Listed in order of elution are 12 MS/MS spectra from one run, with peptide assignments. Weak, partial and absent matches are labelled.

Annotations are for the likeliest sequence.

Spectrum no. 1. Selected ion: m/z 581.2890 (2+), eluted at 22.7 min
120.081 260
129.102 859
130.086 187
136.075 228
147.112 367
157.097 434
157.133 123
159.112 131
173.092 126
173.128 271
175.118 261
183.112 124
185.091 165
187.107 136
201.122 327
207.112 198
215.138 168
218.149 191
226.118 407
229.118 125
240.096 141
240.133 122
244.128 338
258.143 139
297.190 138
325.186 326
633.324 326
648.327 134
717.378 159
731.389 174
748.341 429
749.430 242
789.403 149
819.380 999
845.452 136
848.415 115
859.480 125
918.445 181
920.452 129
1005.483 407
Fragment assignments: y1 = 147.112 | y2 = 218.149 | y6 = 633.324 | y7 = 748.341 | y8 = 819.380 | y9 = 918.445 | y10 = 1005.483 | b1 = 157.097 | b2 = 244.128 | y1-NH3 = 130.086 | y2-NH3 = 201.122 | b2-H2O = 226.118 | b3-H2O = 325.186 | a1 = 129.102 | SV-CO internal = 159.112 | SV internal = 187.107 | SVA-H2O internal = 240.133 | SVA internal = 258.143
Suggested sequence: (+43.01)-LSVADSQAEAK
Confidence: secure

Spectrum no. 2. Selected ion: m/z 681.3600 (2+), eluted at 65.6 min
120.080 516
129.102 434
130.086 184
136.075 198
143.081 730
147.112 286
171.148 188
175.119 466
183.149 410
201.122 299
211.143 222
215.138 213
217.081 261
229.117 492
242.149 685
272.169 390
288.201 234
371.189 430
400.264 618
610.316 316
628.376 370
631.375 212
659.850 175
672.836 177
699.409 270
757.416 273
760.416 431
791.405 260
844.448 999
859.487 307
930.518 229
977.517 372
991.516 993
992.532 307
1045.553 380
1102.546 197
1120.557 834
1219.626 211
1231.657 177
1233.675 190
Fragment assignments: y1 = 175.119 | y2 = 272.169 | y3 = 400.264 | y5 = 628.376 | y6 = 757.416 | y7 = 844.448 | y8 = 991.516 | y9 = 1120.557 | y10 = 1219.626 | y10²⁺ = 610.316 | b1 = 143.081 | b2 = 242.149 | b3 = 371.189 | y9-H2O = 1102.546 | prec-NH3²⁺ = 672.836 | VE-CO internal = 201.122 | SE internal = 217.081 | VE internal = 229.117 | imm(F) = 120.080
Suggested sequence: (+43.01)-VVEFSELDKPR
Confidence: probable

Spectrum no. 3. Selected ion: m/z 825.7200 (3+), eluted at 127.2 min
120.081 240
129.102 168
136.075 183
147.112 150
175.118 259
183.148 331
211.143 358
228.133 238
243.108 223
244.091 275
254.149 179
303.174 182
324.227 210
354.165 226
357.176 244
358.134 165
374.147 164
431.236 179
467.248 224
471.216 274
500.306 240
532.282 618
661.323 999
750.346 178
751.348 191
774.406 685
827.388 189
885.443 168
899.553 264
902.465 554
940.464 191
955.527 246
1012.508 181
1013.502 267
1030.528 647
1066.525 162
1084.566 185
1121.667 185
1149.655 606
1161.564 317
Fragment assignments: y1 = 175.118 | y2 = 303.174 | y3 = 431.236 | y4 = 532.282 | y5 = 661.323 | y6 = 774.406 | y7 = 902.465 | y8 = 1030.528 | y9 = 1161.564 | b2 = 228.133 | b4 = 471.216 | b7 = 827.388 | b8 = 940.464 | y7-NH3 = 885.443 | y8-H2O = 1012.508 | y8-NH3 = 1013.502 | NE internal = 244.091 | NEI internal = 357.176 | NNE internal = 358.134
Suggested sequence: INNEIDQLMN(+0.98)QMQQIETQQR
Confidence: uncertain
Alternative assignments: INNEIDQLMNQ(+0.98)MQQIETQQR, outside chance
Too few site-determining ions to place the modification firmly.

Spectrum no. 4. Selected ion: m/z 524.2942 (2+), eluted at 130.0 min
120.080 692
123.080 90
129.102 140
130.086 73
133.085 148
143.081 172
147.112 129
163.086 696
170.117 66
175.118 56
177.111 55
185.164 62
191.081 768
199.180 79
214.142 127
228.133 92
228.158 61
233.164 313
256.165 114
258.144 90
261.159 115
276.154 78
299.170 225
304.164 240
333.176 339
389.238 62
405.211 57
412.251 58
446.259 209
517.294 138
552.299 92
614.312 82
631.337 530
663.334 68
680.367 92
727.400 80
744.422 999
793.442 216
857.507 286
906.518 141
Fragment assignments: y1 = 147.112 | y2 = 276.154 | y3 = 333.176 | y4 = 446.259 | y5 = 517.294 | y6 = 631.337 | y7 = 744.422 | y8 = 857.507 | b1 = 191.081 | b2 = 304.164 | y1-H2O = 129.102 | y1-NH3 = 130.086 | y2-H2O = 258.144 | y6-NH3 = 614.312 | y7-NH3 = 727.400 | a1 = 163.086 | LN internal = 228.133 | LNA internal = 299.170 | ILNA internal = 412.251 | imm(F) = 120.080
Suggested sequence: (+43.01)-FILNALGEK
Confidence: secure

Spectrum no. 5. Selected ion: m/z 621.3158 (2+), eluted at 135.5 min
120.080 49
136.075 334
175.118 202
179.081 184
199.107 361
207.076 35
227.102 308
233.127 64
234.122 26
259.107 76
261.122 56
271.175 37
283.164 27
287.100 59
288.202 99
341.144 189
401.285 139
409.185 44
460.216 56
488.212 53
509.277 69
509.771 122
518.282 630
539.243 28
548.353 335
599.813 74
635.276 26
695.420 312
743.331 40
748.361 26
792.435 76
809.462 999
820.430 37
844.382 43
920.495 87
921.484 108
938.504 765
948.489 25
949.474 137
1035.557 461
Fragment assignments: y1 = 175.118 | y2 = 288.202 | y3 = 401.285 | y4 = 548.353 | y5 = 695.420 | y6 = 809.462 | y7 = 938.504 | y8 = 1035.557 | y8²⁺ = 518.282 | b1 = 207.076 | y2-NH3 = 271.175 | y6-NH3 = 792.435 | y7-H2O = 920.495 | y7-NH3 = 921.484 | y8-H2O²⁺ = 509.277 | y8-NH3²⁺ = 509.771 | a1 = 179.081 | PE-CO internal = 199.107 | PE internal = 227.102 | PEN internal = 341.144 | NFF internal = 409.185 | PENF internal = 488.212 | PENFF internal = 635.276 | PENFFL internal = 748.361 | imm(F) = 120.080 | imm(Y) = 136.075
Suggested sequence: (+43.01)-YPENFFLLR
Confidence: secure

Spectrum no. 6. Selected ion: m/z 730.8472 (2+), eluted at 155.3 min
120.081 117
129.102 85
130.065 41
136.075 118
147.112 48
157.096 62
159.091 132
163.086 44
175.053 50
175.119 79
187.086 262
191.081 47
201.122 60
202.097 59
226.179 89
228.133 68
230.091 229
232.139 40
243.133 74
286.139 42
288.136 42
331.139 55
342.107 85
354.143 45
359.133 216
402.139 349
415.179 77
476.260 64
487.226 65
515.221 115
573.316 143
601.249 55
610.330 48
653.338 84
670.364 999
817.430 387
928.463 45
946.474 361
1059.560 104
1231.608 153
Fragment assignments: y1 = 175.119 | y2 = 232.139 | y4 = 476.260 | y5 = 573.316 | y6 = 670.364 | y7 = 817.430 | y8 = 946.474 | y9 = 1059.560 | y11 = 1231.608 | b1 = 230.091 | b3 = 402.139 | b4 = 515.221 | y6-NH3 = 653.338 | y8-H2O = 928.463 | a1 = 202.097 | a4 = 487.226 | IE internal = 243.133 | GDI internal = 286.139 | GDIE internal = 415.179 | imm(F) = 120.081 | imm(W) = 159.091
Suggested sequence: (+43.01)-WGDIEFPPPFGR
Confidence: secure

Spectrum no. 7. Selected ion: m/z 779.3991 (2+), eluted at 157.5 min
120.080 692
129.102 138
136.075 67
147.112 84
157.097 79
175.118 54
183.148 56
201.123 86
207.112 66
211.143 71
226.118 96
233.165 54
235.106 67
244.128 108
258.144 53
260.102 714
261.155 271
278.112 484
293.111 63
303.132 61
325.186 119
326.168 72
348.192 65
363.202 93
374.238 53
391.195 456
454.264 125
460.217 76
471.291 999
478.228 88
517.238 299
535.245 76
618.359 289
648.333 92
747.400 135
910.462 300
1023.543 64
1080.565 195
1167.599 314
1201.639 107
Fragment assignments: y1 = 147.112 | y2 = 261.155 | y3 = 374.238 | y4 = 471.291 | y5 = 618.359 | y6 = 747.400 | y7 = 910.462 | y8 = 1023.543 | y9 = 1080.565 | y10 = 1167.599 | b2 = 278.112 | b3 = 391.195 | b4 = 478.228 | b5 = 535.245 | b6 = 648.333 | y1-H2O = 129.102 | y2-NH3 = 244.128 | y4-NH3 = 454.264 | b2-H2O = 260.102 | b4-H2O = 460.217 | b5-H2O = 517.238 | a3 = 363.202 | PL-CO internal = 183.148 | LS internal = 201.123 | PL internal = 211.143 | LSG internal = 258.144 | YE internal = 293.111 | PLN internal = 325.186 | FLS internal = 348.192 | imm(F) = 120.080 | imm(Y) = 136.075
Suggested sequence: (+43.01)-SFLSGLYEFPLNK
Confidence: secure

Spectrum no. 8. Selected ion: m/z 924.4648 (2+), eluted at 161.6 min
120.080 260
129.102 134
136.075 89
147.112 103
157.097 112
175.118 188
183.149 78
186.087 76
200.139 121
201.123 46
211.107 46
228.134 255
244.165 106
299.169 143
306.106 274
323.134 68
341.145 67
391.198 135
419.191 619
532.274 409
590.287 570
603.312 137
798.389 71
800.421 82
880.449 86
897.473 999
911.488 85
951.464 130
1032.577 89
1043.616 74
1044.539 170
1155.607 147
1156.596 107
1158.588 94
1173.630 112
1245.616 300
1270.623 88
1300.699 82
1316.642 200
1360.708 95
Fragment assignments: y1 = 175.118 | y6 = 590.287 | y8 = 800.421 | y9 = 897.473 | y10 = 1044.539 | y11 = 1158.588 | y12 = 1245.616 | y13 = 1316.642 | b2 = 306.106 | b3 = 419.191 | b4 = 532.274 | b5 = 603.312 | b8 = 951.464 | y9-NH3 = 880.449 | a3 = 391.198 | imm(F) = 120.080
Suggested sequence: (+43.01)-FDLLASNFPPLPGSSSR
Confidence: secure

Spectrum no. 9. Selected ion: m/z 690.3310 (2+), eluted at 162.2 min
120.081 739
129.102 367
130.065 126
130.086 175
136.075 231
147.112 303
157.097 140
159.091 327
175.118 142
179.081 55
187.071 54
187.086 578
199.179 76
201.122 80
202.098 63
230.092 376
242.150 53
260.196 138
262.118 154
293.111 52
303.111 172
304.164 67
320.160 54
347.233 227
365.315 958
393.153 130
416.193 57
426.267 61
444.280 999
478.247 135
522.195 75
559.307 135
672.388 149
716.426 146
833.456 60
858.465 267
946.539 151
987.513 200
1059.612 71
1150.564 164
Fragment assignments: y1 = 147.112 | y2 = 260.196 | y3 = 347.233 | y4 = 444.280 | y5 = 559.307 | y6 = 672.388 | y7 = 858.465 | y8 = 987.513 | y9 = 1150.564 | b1 = 230.092 | b2 = 393.153 | b3 = 522.195 | y1-H2O = 129.102 | y1-NH3 = 130.086 | y4-H2O = 426.267 | a1 = 202.098 | SI internal = 201.122 | YE internal = 293.111 | imm(Y) = 136.075 | imm(W) = 159.091
Suggested sequence: (+43.01)-WYEWLDPSIK
Confidence: secure

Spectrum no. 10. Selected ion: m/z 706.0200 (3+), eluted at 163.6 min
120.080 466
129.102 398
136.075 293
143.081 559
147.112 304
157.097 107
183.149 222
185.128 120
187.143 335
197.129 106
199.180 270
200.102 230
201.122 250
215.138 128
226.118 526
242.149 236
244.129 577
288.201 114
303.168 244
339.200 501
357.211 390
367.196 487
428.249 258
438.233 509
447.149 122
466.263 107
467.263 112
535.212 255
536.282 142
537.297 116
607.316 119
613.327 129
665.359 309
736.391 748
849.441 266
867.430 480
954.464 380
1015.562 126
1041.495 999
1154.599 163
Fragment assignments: y1 = 147.112 | y3 = 367.196 | y4 = 438.233 | y6 = 665.359 | y7 = 736.391 | y8 = 867.430 | y9 = 954.464 | y10 = 1041.495 | b1 = 143.081 | b2 = 244.129 | b3 = 357.211 | b4 = 428.249 | b6 = 613.327 | y1-H2O = 129.102 | b2-H2O = 226.118 | b3-H2O = 339.200 | IA internal = 185.128 | TI-CO internal = 187.143 | TI-H2O internal = 197.129 | AQ internal = 200.102 | LS internal = 201.122 | TI internal = 215.138 | IAG internal = 242.149 | imm(Y) = 136.075
Suggested sequence: (+43.01)-VTIAQGYDALSSMANIAGYK
Confidence: probable

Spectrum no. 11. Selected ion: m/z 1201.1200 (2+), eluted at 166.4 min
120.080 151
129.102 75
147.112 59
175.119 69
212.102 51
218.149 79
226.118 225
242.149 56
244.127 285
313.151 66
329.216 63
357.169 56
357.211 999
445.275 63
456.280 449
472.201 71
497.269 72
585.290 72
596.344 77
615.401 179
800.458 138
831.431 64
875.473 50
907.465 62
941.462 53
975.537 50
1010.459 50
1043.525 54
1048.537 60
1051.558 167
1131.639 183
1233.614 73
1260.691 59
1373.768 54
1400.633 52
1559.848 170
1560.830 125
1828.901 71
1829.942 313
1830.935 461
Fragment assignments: y1 = 147.112 | y2 = 218.149 | y4 = 445.275 | y7 = 800.458 | y10 = 1131.639 | y11 = 1260.691 | y12 = 1373.768 | y14 = 1559.848 | b3 = 242.149 | b5 = 472.201 | b6 = 585.290 | y1-H2O = 129.102 | imm(F) = 120.080
Suggested sequence: GAIDDLQQGELEAFIQNLNLAK as its M+1 isotope
Confidence: probable

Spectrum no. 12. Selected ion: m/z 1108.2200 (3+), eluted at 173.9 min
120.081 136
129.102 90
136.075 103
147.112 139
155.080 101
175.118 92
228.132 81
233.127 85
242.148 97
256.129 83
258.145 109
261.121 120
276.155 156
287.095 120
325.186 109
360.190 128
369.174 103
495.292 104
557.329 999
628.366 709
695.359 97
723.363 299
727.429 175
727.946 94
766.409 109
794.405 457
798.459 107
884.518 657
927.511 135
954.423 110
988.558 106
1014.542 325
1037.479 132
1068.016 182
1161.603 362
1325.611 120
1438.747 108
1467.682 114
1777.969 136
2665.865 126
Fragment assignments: y1 = 147.112 | y2 = 276.155 | y5 = 557.329 | y6 = 628.366 | y7 = 727.429 | y8 = 798.459 | y9 = 927.511 | y10 = 1014.542 | y11 = 1161.603 | y27²⁺ = 1438.747 | b2 = 261.121 | b3 = 360.190 | b6 = 723.363 | b7 = 794.405 | y1-H2O = 129.102 | y2-H2O = 258.145 | a2 = 233.127 | a7 = 766.409 | AVA internal = 242.148 | imm(F) = 120.081 | imm(Y) = 136.075
Suggested sequence: PYVSYLAPESEETPLTAAQ(+0.98)LFSEAVAPAIEK
Confidence: favoured
Alternative assignments: PYVSYLAPESEETPLTAAQLFSEAVAPAIEK as its M+1 isotope, outside chance
Deamidation and a 13C precursor both add about 1 Da.

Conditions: The sample was sourced from Homo sapiens. Conditions of this sample: run type: fraction series; strain: HEK293; material: cells; dose: 1 mg peptide; fraction: 01. The peptides come from proteins digested with trypsin. Spectra were acquired by HCD fragmentation.